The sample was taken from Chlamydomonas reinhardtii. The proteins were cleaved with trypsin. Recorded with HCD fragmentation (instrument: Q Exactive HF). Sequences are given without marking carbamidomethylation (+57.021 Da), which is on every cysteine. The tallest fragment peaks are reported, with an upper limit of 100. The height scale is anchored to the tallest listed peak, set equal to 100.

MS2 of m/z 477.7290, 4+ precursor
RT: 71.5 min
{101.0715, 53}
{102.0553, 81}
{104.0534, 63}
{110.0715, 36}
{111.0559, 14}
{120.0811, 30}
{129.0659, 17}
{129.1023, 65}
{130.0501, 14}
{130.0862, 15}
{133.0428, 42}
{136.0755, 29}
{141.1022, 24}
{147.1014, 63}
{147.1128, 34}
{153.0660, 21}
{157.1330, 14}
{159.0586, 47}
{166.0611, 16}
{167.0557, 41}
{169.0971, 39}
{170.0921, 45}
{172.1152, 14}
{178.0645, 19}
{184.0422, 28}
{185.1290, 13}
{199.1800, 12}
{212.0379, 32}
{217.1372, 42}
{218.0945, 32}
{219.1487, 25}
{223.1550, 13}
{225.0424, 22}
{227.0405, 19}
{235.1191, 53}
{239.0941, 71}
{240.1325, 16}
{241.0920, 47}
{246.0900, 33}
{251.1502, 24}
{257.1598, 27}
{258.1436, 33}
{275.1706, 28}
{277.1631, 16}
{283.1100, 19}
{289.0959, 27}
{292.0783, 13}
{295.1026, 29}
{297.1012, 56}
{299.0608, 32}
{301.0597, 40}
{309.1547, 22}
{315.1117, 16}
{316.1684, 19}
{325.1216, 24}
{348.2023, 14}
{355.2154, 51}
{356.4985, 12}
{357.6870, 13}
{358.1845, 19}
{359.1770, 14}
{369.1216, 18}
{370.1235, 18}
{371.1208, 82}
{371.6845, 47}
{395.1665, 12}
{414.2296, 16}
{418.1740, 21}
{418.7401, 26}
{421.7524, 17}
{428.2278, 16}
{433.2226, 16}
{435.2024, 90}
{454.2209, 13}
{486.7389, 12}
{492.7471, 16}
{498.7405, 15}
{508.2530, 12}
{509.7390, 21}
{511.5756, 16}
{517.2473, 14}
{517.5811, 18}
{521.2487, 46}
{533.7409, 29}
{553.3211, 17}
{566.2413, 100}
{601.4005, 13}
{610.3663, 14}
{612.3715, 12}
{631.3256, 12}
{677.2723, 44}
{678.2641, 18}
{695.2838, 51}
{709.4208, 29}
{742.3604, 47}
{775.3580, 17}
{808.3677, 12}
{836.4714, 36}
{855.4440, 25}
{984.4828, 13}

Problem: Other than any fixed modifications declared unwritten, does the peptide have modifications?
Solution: None to report.

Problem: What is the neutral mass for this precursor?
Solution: Taking the proton mass 1.00728 off the m/z and then multiplying by 4 gives 1906.887 Da.

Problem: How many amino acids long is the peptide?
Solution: Residue count: 15.

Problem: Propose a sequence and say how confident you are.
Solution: NMLPHLHEQLEMCQK 99%

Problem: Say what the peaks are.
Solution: 566.2413: y4+, 435.2024: y3+, 102.0553: Imm-E, 129.1023: y1-H2O+, 104.0534: Imm-M, 101.0715: Imm-Q, 695.2838: y5+, 742.3604: int(PHLHEQ), 677.2723: y5-H2O+, 133.0428: Imm-C(cam), 110.0715: Imm-H, 147.1128: y1+, 258.1436: y2-NH3+, 246.0900: b2+, 218.0945: a2+, 275.1706: y2+, 257.1598: y2-H2O+, 418.1740: y3-NH3+, 678.2641: y5-NH3+, 517.5811: y12+++ M+1, 775.3580: y12++, 130.0862: y1-NH3+, 348.2023: int(LPH), 359.1770: b3+, 517.2473: y12+++, 486.7389: b8++, 508.2530: int(LHEQ), 808.3677: y6+, 395.1665: int(HEQ)

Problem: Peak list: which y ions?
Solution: y1, y2, y3, y4, y5, y6 and y12.

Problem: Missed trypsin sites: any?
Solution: Zero.

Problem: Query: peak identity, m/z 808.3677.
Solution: Identity of m/z 808.3677: y6+ - the last 6 residues (LEMCQK), charge 1+.

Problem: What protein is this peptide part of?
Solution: Dynein gamma chain, flagellar outer arm (ODA2, Q39575), residues 1527 to 1541.